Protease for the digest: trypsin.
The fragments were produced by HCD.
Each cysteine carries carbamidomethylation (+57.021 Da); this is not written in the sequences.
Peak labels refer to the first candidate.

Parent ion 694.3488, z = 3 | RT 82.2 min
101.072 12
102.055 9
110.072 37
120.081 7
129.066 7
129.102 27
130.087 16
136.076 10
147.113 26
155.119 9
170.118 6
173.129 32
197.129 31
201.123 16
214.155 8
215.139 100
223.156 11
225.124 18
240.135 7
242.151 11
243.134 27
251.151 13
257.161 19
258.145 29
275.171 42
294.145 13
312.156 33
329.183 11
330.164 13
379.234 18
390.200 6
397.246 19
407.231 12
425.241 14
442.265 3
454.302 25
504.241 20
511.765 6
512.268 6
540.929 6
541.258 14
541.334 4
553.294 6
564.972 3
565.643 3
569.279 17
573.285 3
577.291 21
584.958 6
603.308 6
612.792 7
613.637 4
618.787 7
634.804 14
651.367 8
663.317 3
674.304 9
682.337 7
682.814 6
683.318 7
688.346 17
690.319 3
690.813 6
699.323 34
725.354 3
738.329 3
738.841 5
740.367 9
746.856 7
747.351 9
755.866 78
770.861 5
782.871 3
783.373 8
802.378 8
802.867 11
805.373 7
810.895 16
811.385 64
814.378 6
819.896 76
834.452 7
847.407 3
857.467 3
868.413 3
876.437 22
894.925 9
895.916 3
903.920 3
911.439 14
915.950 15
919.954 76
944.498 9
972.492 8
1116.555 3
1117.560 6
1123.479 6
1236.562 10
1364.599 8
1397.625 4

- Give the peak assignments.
  147.113 is y_1 +K, 275.171 is y_2 +Q, 390.200 is y_3 +D, 504.241 is y_4 +N, 603.308 is y_5 +V, 740.367 is y_6 +H, 577.291 is y_9++ +ERQ, 634.804 is y_10++ +D, 1397.625 is y_11 +E, 699.323 is y_11++, 755.866 is y_12++ +I, 819.896 is y_13++ +Q, 876.437 is y_14++ +I, 919.954 is y_15++ +S, 613.637 is y_15+++, 243.134 is b_2 +EL, 330.164 is b_3 +S, 129.102 is y_1-H2O, 130.087 is y_1-NH3, 257.161 is y_2-H2O, 258.145 is y_2-NH3, 690.319 is y_11-H2O++, 690.813 is y_11-NH3++, 746.856 is y_12-H2O++, 747.351 is y_12-NH3++, 810.895 is y_13-H2O++, 811.385 is y_13-NH3++, 225.124 is b_2-H2O, 312.156 is b_3-H2O, 425.241 is b_4-H2O, 553.294 is b_5-H2O, 911.439 is b_8-NH3, 894.925 is b_15-H2O++, 102.055 is a_1, 215.139 is a_2, 688.346 is parent-H2O+++, 173.129 is int LS-CO, 201.123 is int LS, 214.155 is int IQ-CO, 242.151 is int IQ, 329.183 is int SIQ, 442.265 is int LSIQ, 101.072 is immonium Q, 110.072 is immonium H

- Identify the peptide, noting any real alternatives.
  ELSIQIEDERQHVNDQK 99%